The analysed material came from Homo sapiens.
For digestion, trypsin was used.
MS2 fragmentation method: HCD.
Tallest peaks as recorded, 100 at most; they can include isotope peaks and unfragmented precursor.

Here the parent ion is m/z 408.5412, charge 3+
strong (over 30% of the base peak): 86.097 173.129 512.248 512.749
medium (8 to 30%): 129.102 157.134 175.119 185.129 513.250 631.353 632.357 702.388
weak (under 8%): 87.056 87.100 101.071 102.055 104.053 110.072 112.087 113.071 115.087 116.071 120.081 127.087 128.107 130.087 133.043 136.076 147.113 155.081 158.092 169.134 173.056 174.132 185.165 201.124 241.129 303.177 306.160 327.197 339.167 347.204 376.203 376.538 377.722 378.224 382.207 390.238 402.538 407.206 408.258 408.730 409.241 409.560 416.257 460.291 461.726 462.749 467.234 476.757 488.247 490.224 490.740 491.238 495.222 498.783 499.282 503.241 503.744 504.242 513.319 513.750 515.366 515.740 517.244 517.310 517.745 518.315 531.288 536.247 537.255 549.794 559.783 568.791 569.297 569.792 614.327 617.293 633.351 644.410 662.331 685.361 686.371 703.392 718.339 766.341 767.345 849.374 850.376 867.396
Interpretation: SLTRTEETMR [99%]
Modified residues: none | Formula: C48H86N16O19S | Precursor error: +3.4 ppm | Bond coverage: 7 of 9 | Organism: Homo sapiens
Identified fragments:
- 86.10: immonium L/I
- 87.10: immonium L/I M+1
- 102.06: immonium E
- 104.05: immonium M
- 112.09: immonium R-NH3
- 158.09: y1-NH3
- 173.13: a2
- 174.13: a2 M+1
- 175.12: y1
- 201.12: b2
- 306.16: y2
- 402.54: p-H2O+++
- 461.73: y7++
- 488.25: int TRTE
- 503.24: y8-H2O++
- 503.74: y8-H2O++ M+1
- 504.24: y8-H2O++ M+2
- 512.25: y8++
- 512.75: y8++ M+1
- 513.25: y8++ M+2
- 513.75: y8++ M+3
- 536.25: y4
- 537.26: y4 M+1
- 559.78: y9-H2O++
- 568.79: y9++
- 569.30: y9++ M+1
- 766.34: y6
- 767.35: y6 M+1